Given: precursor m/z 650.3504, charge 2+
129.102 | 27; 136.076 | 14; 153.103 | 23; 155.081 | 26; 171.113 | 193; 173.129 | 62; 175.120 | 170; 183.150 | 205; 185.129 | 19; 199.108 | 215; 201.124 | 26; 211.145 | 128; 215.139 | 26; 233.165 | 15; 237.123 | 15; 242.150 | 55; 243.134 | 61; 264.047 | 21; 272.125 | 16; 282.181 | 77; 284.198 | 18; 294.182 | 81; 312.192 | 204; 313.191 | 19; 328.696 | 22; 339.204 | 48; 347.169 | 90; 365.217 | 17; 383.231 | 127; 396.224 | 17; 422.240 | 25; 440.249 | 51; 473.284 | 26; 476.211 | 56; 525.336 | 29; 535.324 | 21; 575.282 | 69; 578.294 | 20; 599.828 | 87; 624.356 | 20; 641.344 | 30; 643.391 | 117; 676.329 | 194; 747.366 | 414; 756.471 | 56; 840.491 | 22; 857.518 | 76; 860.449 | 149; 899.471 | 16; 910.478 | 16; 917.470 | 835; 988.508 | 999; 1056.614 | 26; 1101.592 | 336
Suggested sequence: TPIAGLATVEGDR
Confidence in the match: very strong, 99%
PTMs: none; Formula: C55H94N16O20; Theoretical neutral mass: 1298.6830 Da; Error: +2.5 ppm; Intensity explained: 88%; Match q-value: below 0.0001; Protein match: Porphobilinogen deaminase (hemC, Q57B08); Position in protein: 251-263; Species: Brucella abortus; Observed mass: 1298.686 Da; Stretches of unproven order: G11-D12
Interpreted peaks: 171.113: a2, 173.129: int(TV-CO), 175.120: y1, 183.150: int(PI-CO), 185.129: int(IA), 199.108: b2, 201.124: int(TV), 211.145: int(PI), 242.150: int(IAG), 282.181: int(PIA), 284.198: a3, 294.182: b3-H2O, 312.192: b3, 339.204: int(PIAG), 347.169: y3, 365.217: b4-H2O, 383.231: b4, 422.240: b5-H2O, 440.249: b5, 476.211: y4, 535.324: b6-H2O, 575.282: y5, 599.828: y12 2+, 641.344: precursor-H2O 2+, 676.329: y6, 747.366: y7, 860.449: y8, 899.471: y9-H2O, 917.470: y9, 988.508: y10, 1101.592: y11

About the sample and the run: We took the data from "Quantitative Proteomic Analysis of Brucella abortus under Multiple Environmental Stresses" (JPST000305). Sample from Brucella abortus. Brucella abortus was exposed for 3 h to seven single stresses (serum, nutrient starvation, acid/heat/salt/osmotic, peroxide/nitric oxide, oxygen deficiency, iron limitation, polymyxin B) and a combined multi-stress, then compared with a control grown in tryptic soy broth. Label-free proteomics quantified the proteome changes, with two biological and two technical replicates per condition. Experimental condition: strain: 104-M; material: cells. Cleavage enzyme: trypsin. The mass spectrometer used for acquisition was Q Exactive.